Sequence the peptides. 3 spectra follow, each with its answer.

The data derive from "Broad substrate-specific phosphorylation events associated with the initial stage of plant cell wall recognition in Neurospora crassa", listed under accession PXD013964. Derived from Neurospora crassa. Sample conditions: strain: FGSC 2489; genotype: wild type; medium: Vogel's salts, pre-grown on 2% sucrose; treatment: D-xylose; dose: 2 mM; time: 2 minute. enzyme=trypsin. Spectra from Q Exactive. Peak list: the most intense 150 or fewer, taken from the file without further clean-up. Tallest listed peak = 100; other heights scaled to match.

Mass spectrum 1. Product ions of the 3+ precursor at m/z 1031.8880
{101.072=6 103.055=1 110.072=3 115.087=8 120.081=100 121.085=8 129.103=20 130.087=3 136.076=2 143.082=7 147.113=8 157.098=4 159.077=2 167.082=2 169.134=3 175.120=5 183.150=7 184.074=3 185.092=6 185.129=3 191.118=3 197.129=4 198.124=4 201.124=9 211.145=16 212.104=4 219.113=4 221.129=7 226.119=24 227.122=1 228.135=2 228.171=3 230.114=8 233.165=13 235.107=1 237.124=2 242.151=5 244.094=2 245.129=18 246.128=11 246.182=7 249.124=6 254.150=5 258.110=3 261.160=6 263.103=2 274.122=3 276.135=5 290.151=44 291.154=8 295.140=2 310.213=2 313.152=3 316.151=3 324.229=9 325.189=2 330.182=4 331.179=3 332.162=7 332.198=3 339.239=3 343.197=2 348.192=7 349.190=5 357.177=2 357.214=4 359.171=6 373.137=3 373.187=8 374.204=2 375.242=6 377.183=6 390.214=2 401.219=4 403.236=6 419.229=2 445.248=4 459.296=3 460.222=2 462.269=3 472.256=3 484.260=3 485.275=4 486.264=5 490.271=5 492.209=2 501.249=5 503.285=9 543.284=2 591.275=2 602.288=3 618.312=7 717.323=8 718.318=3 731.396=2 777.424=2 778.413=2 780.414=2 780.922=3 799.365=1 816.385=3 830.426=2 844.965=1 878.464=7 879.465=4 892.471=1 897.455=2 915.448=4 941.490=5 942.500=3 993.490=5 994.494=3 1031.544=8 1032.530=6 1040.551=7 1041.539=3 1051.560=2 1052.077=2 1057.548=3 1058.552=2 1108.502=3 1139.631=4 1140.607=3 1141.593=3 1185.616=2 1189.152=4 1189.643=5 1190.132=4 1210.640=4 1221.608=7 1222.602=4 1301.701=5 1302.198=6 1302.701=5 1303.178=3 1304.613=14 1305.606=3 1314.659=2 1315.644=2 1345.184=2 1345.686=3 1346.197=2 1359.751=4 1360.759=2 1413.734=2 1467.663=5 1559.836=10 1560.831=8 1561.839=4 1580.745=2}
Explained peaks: 101.072 = Q immonium | 115.087 = a2 | 120.081 = F immonium | 121.085 = F immonium 13C | 129.103 = y1-H2O | 130.087 = y1-NH3 | 143.082 = b2 | 147.113 = y1 | 228.171 = y2-H2O | 246.182 = y2 | 290.151 = b3 | 291.154 = b3 13C | 295.140 = int SPQ-H2O | 313.152 = int SPQ | 316.151 = int TDV | 330.182 = int FLS-H2O | 332.198 = int AFL | 339.239 = int KPL | 348.192 = int FLS | 357.177 = int IDQ | 357.214 = y3-H2O | 359.171 = int FQT-H2O | 373.137 = int DQE | 373.187 = int PQF | 375.242 = a4 | 377.183 = int FQT | 403.236 = b4 | 419.229 = int AFLS | 445.248 = int FLSP | 460.222 = int SPQF | 472.256 = b5-H2O | 485.275 = y4-H2O | 490.271 = b5 | 492.209 = int FQTD | 501.249 = int PQFQ | 503.285 = y4 | 618.312 = y5 | 717.323 = int PQFQTD | 731.396 = y6 | 780.414 = y13²⁺ | 780.922 = y13²⁺ 13C | 878.464 = y7 | 879.465 = y7 13C | 993.490 = y8 | 994.494 = y8 13C | 1189.152 = y20²⁺ | 1221.608 = y10 | 1222.602 = y10 13C | 1301.701 = y22²⁺ | 1302.198 = y22²⁺ 13C | 1302.701 = y22²⁺ 13C2 | 1559.836 = y13 | 1560.831 = y13 13C | 1561.839 = y13 13C2
Interpretation: AAFLSPQFQTDVVKPLKLDDFIDQEVK as its M+2 isotope - confident, 99%
Measured neutral mass: 3092.642 Da (M+2 peak)
Order not fixed by the main ion series: P6-Q7, F8-K14, P15-K17, L18-D19, Q24-E25

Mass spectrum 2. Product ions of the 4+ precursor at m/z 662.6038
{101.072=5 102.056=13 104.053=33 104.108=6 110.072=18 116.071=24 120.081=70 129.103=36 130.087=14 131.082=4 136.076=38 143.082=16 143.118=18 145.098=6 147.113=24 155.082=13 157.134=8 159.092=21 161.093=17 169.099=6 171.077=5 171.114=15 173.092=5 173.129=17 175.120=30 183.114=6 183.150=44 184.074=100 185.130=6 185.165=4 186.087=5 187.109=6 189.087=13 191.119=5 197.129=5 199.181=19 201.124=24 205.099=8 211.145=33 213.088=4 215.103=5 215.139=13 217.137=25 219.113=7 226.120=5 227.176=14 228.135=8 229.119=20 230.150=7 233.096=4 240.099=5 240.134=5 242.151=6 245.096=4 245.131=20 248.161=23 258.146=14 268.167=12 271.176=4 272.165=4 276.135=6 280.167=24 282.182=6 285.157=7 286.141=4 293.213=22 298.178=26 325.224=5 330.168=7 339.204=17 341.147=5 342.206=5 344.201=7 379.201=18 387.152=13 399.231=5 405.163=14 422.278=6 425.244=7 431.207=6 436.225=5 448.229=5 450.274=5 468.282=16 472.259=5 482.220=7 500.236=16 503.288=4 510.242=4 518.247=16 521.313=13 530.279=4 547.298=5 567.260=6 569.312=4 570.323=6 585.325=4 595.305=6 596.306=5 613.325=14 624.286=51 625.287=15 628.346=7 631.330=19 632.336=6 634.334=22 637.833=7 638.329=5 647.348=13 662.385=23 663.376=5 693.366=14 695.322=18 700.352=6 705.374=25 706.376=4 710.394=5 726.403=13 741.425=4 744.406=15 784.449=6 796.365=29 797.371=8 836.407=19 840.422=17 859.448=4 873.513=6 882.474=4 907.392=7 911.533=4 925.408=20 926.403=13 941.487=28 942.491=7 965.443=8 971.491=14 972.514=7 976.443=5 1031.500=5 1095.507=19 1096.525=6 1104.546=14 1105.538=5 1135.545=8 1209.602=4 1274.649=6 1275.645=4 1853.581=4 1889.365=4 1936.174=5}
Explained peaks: 102.056 = E immonium | 104.053 = M immonium | 116.071 = y2-NH3²⁺ | 129.103 = y1-H2O | 130.087 = y1-NH3 | 147.113 = y1 | 161.093 = a2 | 171.077 = b2-H2O | 186.087 = int AGG | 189.087 = b2 | 230.150 = y2-H2O | 240.134 = int SLG-H2O | 248.161 = y2 | 258.146 = int SLG | 268.167 = int VAP | 280.167 = int PLS-H2O | 282.182 = int APL | 286.141 = int DVA | 298.178 = int PLS | 330.168 = int SEI | 379.201 = y3 | 387.152 = b4-H2O | 405.163 = b4 | 468.282 = int PLSLG | 500.236 = b5-H2O | 510.242 = y4 | 518.247 = b5 | 567.260 = y5 | 613.325 = b6-H2O | 624.286 = y6 | 625.287 = y6 13C | 631.330 = b6 | 632.336 = b6 13C | 695.322 = y7 | 726.403 = b7-H2O | 744.406 = b7 | 796.365 = y8 | 797.371 = y8 13C | 907.392 = y9-H2O | 925.408 = y9 | 926.403 = y9 13C | 972.514 = b9 | 1095.507 = y11
Interpretation: STSEILLLDVAPLSLGIETAGGMMTK - confident, 99%
Measured neutral mass: 2646.386 Da
Order not fixed by the main ion series: S1-T2, S3-E4, L8-D9, V10-L15, G16-I17

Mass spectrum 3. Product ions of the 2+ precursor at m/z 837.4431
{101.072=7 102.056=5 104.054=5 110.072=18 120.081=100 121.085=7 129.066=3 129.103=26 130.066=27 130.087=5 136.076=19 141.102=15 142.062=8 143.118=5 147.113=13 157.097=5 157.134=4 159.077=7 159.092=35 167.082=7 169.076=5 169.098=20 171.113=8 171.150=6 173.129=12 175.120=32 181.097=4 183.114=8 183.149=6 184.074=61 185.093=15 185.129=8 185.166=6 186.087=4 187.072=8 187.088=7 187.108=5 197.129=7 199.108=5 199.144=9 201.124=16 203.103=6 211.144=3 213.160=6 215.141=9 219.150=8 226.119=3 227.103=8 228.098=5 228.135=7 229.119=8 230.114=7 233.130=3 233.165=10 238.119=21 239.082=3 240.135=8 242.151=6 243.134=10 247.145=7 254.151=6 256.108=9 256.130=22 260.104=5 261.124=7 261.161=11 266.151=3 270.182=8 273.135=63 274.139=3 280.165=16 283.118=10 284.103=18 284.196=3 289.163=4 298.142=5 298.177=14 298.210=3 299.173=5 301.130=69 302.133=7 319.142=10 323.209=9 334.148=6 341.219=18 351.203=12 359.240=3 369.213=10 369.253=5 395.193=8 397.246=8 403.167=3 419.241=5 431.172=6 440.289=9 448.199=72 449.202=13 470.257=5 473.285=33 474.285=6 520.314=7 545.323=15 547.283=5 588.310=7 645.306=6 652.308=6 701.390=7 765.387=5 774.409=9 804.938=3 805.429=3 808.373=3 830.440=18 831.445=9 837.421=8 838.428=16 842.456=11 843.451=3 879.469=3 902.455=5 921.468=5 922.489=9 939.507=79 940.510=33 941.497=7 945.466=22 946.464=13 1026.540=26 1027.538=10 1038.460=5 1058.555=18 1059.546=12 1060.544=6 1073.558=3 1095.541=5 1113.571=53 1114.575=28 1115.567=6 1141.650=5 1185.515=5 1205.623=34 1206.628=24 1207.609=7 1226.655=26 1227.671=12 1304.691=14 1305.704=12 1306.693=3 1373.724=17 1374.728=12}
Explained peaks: 102.056 = E immonium | 120.081 = F immonium | 121.085 = F immonium 13C | 141.102 = a2 | 169.098 = b2 | 175.120 = y1 | 228.135 = a3 | 238.119 = b3-H2O | 242.151 = int AIG | 256.130 = b3 | 280.165 = int PSI-H2O | 289.163 = y3 | 298.177 = int PSI | 299.173 = int AIGG | 341.219 = a4 | 351.203 = b4-H2O | 369.213 = b4 | 397.246 = int PSIV | 473.285 = y5 | 474.285 = y5 13C | 588.310 = y6 | 701.390 = y7 | 830.440 = y8 | 831.445 = y8 13C | 945.466 = y9 | 946.464 = y9 13C | 1058.555 = y10 | 1205.623 = y11 | 1206.628 = y11 13C | 1304.691 = y12 | 1305.704 = y12 13C
Interpretation: APSIVFIDELDAIGGR as its M+1 isotope - confident, 99%
Measured neutral mass: 1672.872 Da (M+1 peak)
Order not fixed by the main ion series: A1-P2, A12-I13